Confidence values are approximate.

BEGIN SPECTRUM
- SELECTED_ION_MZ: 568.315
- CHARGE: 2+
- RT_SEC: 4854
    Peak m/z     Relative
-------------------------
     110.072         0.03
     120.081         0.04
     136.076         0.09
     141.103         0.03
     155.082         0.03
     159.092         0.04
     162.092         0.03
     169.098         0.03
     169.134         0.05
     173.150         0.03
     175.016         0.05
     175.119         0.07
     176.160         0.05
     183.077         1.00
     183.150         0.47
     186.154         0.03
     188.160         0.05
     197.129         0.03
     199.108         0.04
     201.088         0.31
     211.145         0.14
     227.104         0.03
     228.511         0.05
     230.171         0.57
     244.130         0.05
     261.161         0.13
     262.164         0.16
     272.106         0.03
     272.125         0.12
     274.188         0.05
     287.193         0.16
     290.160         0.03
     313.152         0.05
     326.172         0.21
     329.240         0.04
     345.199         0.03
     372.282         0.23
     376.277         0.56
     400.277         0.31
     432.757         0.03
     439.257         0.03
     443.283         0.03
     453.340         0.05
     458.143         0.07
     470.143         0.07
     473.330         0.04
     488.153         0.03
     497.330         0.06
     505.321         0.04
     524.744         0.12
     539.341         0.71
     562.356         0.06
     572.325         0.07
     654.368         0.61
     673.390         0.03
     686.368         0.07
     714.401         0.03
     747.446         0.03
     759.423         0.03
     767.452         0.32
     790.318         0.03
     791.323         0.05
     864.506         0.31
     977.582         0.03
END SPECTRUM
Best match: (+42.01)-SAAPLDYK(+229.16)
ID confidence: secure, 99%
Runners-up: none
PTMs: acetylation on the N-terminus and a TMT 6/10/11-plex tag on K8
Backbone bonds with an ion: 6 of 7
Protein: Inosine-5'-monophosphate dehydrogenase 4 (IMD4, P50094)
Location: 2-9
Stretches of unproven order: S1-A2
Matched peaks: 376.28 -> y1, 539.34 -> y2, 654.37 -> y3, 767.45 -> y4, 864.51 -> y5, 432.76 -> y5^2, 201.09 -> b2, 272.13 -> b3, 183.08 -> b2-H2O, 244.13 -> a3, 141.10 -> int(AP-CO), 169.10 -> int(AP), 183.15 -> int(PL-CO), 211.15 -> int(PL), 326.17 -> int(PLD), 136.08 -> immonium Y, 230.17 -> intact tag

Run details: Origin (species): Saccharomyces cerevisiae. The study asks which nuclear proteins change in abundance in the earliest stages of replicative aging in budding yeast. Nuclei from young daughter cells (about 0-2 generations) and moderately aged mother cells (about 6-7 generations) from mini-chemostat aging devices were compared by TMT proteomics, with 5 biological replicates per group multiplexed together. Conditions of this sample: strain: BY4743 (diploid); material: isolated nuclei. enzyme=trypsin. Acquired on Q Exactive.